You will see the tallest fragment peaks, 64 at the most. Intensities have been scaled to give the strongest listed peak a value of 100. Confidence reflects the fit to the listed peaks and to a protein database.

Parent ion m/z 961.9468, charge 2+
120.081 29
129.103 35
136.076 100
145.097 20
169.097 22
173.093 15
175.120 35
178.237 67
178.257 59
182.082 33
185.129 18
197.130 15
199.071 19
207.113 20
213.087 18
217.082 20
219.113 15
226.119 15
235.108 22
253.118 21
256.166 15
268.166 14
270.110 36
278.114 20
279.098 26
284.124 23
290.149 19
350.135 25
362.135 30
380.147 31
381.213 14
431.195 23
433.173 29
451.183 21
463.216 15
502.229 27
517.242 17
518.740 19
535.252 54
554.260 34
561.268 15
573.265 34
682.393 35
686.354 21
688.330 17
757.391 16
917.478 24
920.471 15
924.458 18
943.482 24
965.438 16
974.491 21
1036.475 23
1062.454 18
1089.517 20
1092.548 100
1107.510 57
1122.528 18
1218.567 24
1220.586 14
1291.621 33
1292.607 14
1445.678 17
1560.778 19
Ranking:
1) YNKEPDAFAALAYDTAY 0.99
Calculated mass: 1921.8734 Da
Intensity explained: 44%
Bond coverage: 9 of 16
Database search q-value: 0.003
Measured neutral mass: 1921.879 Da
Specificity: one end was not made by the enzyme
Residues whose order the peaks leave open: Y1-N2, K3-E4, P5-F8, Y13-T15
Peaks accounted for:
ion	m/z
y1	182.08
y2	253.12
b2	278.11
b4	535.25
b8	965.44
b9	1036.48
b9++	518.74
b10	1107.51
b10++	554.26
b11	1220.59
b12	1291.62
y2-H2O	235.11
y4-H2O	451.18
b4-H2O	517.24
internal AAL	256.17
internal PDA	284.12
internal AFA	290.15
internal AYD	350.14
internal YDT-H2O	362.14
internal YDT	380.15
internal PDAF	431.20
internal LAYD	463.22
internal PDAFA	502.23
internal PDAFAA	573.27
imm(F)	120.08
imm(Y)	136.08

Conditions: The sample was taken from Moorella thermoacetica ATCC 39073. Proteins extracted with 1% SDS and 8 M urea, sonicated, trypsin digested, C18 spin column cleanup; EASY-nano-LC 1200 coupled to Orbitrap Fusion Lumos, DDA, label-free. Experimental condition: strain: ATCC 39073. The digesting enzyme was trypsin. Acquisition details: instrument Orbitrap Fusion Lumos, fragmentation HCD.